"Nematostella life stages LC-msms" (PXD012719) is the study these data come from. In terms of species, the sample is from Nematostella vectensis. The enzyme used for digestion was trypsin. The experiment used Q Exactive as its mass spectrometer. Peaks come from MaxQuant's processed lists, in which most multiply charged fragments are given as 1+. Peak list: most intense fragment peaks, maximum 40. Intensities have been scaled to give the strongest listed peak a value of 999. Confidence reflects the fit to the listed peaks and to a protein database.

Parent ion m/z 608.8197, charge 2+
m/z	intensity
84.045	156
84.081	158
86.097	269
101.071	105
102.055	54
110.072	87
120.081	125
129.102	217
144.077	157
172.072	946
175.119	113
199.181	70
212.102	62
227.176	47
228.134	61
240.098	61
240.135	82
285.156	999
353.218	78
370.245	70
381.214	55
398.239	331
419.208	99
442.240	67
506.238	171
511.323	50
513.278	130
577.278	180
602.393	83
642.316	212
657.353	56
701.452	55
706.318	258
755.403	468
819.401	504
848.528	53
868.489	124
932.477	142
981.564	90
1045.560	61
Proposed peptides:
* (carb)-QLIIEASPM(ox)R	75%
* (carb)-QLIIEASP(ox)MR	15%
Same sequence; the site is what is uncertain.
Protein match: Vitellogenin (NEMVEDRAFT_v1g205229, A7S177)
Location: 1163-1172
Protein's organism: Nematostella vectensis
Precursor neutral mass: 1215.625 Da
Interpreted peaks for the first candidate: 285.156 = b2, 172.072 = b1, 819.401 = y7, 755.403 = y7-CH4SO, 398.239 = b3, 86.097 = imm(L/I), 706.318 = y6, 642.316 = y6-CH4SO, 577.278 = y5, 506.238 = y4, 144.077 = a1, 84.045 = imm(E-H2O), 932.477 = y8, 513.278 = y5-CH4SO, 868.489 = y8-CH4SO, 175.119 = y1, 101.071 = imm(Q), 419.208 = y3, 199.181 = int(LI-CO), 370.245 = a3, 442.240 = y4-CH4SO, 381.214 = b3-NH3, 102.055 = imm(E), 511.323 = b4, 227.176 = int(LI)